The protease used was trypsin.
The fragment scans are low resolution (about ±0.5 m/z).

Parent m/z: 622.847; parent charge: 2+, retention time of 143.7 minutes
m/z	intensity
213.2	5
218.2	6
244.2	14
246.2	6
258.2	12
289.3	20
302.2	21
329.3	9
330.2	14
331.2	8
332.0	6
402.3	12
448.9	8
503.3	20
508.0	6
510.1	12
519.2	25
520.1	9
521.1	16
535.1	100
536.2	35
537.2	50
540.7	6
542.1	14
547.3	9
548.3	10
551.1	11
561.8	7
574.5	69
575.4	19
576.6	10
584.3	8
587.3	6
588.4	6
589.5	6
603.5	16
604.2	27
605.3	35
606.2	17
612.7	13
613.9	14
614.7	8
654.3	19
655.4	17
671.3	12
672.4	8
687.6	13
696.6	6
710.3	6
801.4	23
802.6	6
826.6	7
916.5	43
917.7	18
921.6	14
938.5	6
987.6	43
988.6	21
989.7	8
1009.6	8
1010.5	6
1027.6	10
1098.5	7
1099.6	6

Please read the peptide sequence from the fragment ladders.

The precursor sits at m/z 622.847 with charge 2+, so the neutral mass is 1243.679 Da.

The y ladder begins at 19.018 (water plus a proton) and is read from the C-terminus:
y2 218.2: +199.2 = a gap consistent with A + K/Q
y3 289.3: +71.1 = A
y4 402.3: +113.0 = L/I
y5 503.3: +101.0 = T
y6 574.5: +71.2 = A
y7 687.6: +113.1 = L/I
y8 801.4: +113.8 = N
y9 916.5: +115.1 = D
y10 987.6: +71.1 = A
The last y ion falls 257.1 short of MH+, which corresponds to a gap consistent with A + W, or C(+57.02) + P, or E + K/Q, or R + T

b ladder as read from the N-terminus, with a proton (1.007) as the base:
b? 258.2: +257.2 = a gap consistent with A + W, or C(+57.02) + P, or E + K/Q, or R + T
b? 329.3: +71.1 = A
b? 671.3: +342.0 = a gap consistent with R + W
b? 1027.6: +356.3 = a stretch that the mass alone does not identify
b? 1098.5: +70.9 = A
Difference between MH+ less water and the last b ion: 128.2 = K/Q

Reading, N- to C-terminus: (257.2 Da)ADNLATLAA(K/Q) (unresolved stretches are given as masses). Leu and Ile weigh the same, so both are written L.

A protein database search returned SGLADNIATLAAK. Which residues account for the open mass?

SGL accounts for the 257.2 gap (calc. 257.138).
The peptide's calculated mass is 1243.677 Da.

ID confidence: 0.99
Peaks accounted for: 218.2 y2, 258.2 b3, 289.3 y3, 329.3 b4, 402.3 y4, 503.3 y5, 551.1 y11^2, 574.5 y6, 575.4 y6 M+1, 613.9 precursor-18^2, 654.3 b7-17, 671.3 b7, 687.6 y7, 801.4 y8, 916.5 y9, 938.5 b10-18, 987.6 y10, 988.6 y10 M+1, 1009.6 b11-18, 1027.6 b11, 1098.5 b12, 1099.6 b12 M+1